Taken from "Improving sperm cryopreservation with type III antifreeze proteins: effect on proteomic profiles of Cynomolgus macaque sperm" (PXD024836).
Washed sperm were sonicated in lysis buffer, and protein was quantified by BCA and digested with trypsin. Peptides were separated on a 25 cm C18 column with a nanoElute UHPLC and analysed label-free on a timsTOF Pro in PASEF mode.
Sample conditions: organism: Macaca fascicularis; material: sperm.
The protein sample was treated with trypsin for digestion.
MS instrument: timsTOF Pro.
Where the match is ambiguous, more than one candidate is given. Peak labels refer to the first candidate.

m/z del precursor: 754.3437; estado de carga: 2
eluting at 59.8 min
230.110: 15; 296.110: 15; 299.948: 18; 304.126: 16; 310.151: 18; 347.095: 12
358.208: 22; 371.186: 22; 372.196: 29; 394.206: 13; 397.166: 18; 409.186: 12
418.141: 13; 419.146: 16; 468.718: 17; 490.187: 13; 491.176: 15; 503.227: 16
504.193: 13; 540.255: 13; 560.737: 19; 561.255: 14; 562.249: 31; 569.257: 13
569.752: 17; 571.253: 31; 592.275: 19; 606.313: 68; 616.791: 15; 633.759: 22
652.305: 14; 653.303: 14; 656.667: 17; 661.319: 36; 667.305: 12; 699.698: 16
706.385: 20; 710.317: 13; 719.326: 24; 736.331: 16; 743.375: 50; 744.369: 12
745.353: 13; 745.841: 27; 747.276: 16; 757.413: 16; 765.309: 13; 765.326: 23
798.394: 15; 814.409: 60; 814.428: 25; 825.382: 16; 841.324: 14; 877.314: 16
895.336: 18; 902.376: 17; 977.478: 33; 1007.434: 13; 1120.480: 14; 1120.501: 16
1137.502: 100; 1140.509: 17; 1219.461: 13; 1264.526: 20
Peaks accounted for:
- 230.110: a3
- 310.151: int AHT
- 358.208: y3
- 371.186: b4
- 372.196: y6++
- 560.737: y9-NH3++
- 569.257: y9++
- 606.313: y5
- 616.791: y10-H2O++
- 652.305: y11-H2O++
- 661.319: y11++
- 710.317: y12-NH3++
- 743.375: y6
- 745.353: parent-H2O++
- 745.841: parent-NH3++
- 765.326: b7
- 814.428: y7
- 902.376: b8
- 977.478: y8
- 1120.480: y9-NH3
- 1137.502: y9
- 1264.526: b11
Top hit: ADALC(cam)YAHTFNPK
Chance of being right: 99%
Runners-up: none
Mods: carbamidomethylation on C5; Mass error: -13.1 ppm; Bond coverage: 8 of 12; Precursor neutral mass: 1506.673 Da; Specificity: one end was not made by the enzyme; Order taken from the database: A1-D2, A3-L4, T9-F10, P12-K13